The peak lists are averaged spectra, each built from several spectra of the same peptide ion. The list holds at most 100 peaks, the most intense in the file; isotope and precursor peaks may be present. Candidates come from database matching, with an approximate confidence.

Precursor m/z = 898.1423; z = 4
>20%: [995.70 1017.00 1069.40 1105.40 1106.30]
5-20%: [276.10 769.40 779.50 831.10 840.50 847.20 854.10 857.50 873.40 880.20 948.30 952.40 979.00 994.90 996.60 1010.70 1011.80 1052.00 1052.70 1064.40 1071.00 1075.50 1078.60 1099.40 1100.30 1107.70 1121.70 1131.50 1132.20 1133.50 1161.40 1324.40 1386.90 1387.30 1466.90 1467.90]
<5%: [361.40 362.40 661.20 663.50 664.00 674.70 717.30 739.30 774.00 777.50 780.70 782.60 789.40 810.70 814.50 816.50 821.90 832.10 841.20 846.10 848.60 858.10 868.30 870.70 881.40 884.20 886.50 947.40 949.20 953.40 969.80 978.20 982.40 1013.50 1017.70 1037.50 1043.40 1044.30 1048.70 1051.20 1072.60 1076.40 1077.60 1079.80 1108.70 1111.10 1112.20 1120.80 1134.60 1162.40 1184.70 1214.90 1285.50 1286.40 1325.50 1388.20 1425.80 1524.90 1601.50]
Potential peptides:
1. TPAIC(cam)PVFC(cam)DYYNPPDKHEWFYKPC(cam)GAPC(cam) - confident, 99%
Modifications: carbamidomethylation on C5, carbamidomethylation on C9, carbamidomethylation on C25 and carbamidomethylation on C29 | Chemical formula: C164H225N39O45S4 | Monoisotopic mass: 3588.5400 Da | Share of listed intensity explained: 16% | Backbone bonds with an ion: 12 of 28 | Protein: Mucin-5B (MUC5B, Q98UI9) | Residues: 1117-1145 | Taxon: Gallus gallus | Stretches of unproven order: T1-A3, I4-V7, C9-D10, P14-E19, P24-A27, P28-C29
Identified fragments:
y2: 276.10
y6: 661.20
b7: 739.30
y7: 789.40
b8: 886.50
y8: 952.40
y8 M+1: 953.40
y16²⁺: 994.90
y17²⁺: 1052.00
y9: 1099.40
y9 M+1: 1100.30
y26³⁺: 1107.70
b10: 1161.40
b10 M+1: 1162.40
y10: 1285.50
y10 M+1: 1286.40
y23-H2O²⁺: 1466.90

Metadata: Sampled organism(s): Gallus gallus. Note that fragmentation was by CID. Fragment tolerance: 0.5 m/z.